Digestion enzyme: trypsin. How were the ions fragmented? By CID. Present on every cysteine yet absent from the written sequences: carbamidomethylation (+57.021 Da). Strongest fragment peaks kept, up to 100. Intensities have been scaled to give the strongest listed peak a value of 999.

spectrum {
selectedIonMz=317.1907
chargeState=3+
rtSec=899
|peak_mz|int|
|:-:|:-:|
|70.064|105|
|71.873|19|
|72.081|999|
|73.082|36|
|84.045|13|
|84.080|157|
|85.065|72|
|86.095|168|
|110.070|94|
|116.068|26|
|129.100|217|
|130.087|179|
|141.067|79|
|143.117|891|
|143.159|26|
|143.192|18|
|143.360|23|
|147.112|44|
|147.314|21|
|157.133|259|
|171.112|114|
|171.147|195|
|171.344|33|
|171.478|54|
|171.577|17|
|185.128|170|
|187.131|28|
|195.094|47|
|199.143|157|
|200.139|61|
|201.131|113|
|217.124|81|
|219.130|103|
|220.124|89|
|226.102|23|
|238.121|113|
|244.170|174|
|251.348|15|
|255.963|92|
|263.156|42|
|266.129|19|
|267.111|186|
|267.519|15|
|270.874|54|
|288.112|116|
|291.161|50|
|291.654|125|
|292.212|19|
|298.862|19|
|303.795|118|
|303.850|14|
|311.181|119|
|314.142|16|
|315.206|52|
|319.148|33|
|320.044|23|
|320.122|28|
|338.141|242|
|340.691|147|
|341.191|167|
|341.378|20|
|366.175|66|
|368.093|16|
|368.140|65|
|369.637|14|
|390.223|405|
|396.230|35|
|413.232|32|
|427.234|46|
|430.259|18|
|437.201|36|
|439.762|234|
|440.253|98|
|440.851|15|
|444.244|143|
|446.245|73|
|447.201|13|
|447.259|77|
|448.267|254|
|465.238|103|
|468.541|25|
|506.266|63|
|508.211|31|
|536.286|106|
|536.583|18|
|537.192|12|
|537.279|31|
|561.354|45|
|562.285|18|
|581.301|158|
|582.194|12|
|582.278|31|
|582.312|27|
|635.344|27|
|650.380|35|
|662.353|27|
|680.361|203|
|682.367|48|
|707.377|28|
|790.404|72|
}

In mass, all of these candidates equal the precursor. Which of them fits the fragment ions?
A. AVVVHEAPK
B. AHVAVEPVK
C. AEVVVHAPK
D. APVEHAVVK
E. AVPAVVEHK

Best fit: A

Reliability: strong
Explained peaks: P immonium at 70.064; V immonium at 72.081; E-H2O immonium at 84.045; K-NH3 immonium at 84.080; H immonium at 110.070; y1-H2O at 129.100; y1-NH3 at 130.087; a2 at 143.117; y1 at 147.112; b2 at 171.112; int VV-CO at 171.147; int VV at 199.143; y2 at 244.170; y5++ at 291.161; precursor-H2O+++ at 311.181; y3 at 315.206; y6++ at 340.691; int VHE at 366.175; y7++ at 390.223; y8++ at 439.762; y4 at 444.244; y5 at 581.301; b6 at 635.344; y6-H2O at 662.353; y6 at 680.361